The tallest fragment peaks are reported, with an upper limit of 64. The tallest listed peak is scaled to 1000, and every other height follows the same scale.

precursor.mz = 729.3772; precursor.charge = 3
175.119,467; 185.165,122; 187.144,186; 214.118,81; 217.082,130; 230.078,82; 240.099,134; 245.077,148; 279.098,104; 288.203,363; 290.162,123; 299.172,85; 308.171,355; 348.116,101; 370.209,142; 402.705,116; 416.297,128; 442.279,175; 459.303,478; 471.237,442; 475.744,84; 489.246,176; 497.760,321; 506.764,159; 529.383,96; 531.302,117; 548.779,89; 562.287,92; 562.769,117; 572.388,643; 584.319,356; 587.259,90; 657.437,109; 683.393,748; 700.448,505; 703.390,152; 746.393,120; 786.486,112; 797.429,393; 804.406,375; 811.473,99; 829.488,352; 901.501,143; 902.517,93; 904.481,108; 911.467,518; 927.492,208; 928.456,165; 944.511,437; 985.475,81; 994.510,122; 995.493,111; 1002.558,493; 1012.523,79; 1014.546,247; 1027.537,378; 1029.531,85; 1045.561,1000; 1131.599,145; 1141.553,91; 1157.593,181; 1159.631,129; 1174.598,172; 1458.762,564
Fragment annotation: 175.119 (y1); 288.203 (y2); 459.303 (y3); 572.388 (y4); 700.448 (y5); 829.488 (y6); 944.511 (y7); 1045.561 (y8); 1174.598 (y9); 308.171 (b3); 471.237 (b4); 584.319 (b5); 683.393 (b6); 797.429 (b7); 911.467 (b8); 1012.523 (b9); 506.764 (b9^2+); 1141.553 (b10); 442.279 (y3-17); 811.473 (y6-18); 927.492 (y7-17); 1157.593 (y9-17); 290.162 (b3-18); 994.510 (b9-18); 995.493 (b9-17); 497.760 (b9-18^2+); 562.287 (b10-18^2+); 562.769 (b10-17^2+); 214.118 (internal VN); 217.082 (internal TD); 245.077 (internal DE)
Sequences that fit:
#1 GLHYLVNNTETDEQLK(carb)IR (high)
Calculated monoisotopic mass: 2185.1127 Da; Precursor error: -1.4 ppm; Cleavages seen: 15 of 17; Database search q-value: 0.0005; Species: Pseudomonas aeruginosa; Measured neutral mass: 2185.110 Da

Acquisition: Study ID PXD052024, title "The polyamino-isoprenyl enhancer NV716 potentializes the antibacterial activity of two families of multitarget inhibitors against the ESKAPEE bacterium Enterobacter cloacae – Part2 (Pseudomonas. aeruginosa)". Sample species: Pseudomonas aeruginosa BWHPSA046. Conditions of this sample: strain: PAO1; material: total cell lysate; extract: streptavidin enrichment of desthiobiotin-clicked proteins. Protein digestion was performed with trypsin. Mass spectrometer: Q Exactive Plus. Fragments with a clear isotope pattern were recalculated as singly charged ions.